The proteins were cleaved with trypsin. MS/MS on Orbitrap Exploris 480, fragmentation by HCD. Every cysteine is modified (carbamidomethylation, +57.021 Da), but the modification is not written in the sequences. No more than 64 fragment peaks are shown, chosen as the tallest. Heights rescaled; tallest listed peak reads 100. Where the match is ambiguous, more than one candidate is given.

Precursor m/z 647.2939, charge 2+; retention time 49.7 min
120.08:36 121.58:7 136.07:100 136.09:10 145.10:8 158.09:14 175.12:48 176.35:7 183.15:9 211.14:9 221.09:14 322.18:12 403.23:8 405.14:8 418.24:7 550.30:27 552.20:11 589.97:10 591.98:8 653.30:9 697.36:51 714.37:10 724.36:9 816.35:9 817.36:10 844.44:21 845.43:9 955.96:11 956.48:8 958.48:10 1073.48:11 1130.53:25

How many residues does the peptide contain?
10 amino acid residues.

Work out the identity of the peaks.
120.08: F immonium; 136.07: Y immonium; 158.09: y1-NH3; 175.12: y1; 221.09: b2; 403.23: y3; 550.30: y4; 697.36: y5; 844.44: y6; 958.48: y7; 1130.53: y9

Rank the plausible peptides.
{"YGDNFFFLDR": 0.90}

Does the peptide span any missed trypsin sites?
No missed cleavages.

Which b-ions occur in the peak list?
b2.

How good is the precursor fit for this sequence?
Calculated m/z 647.2986 implies an error of -7.2 ppm.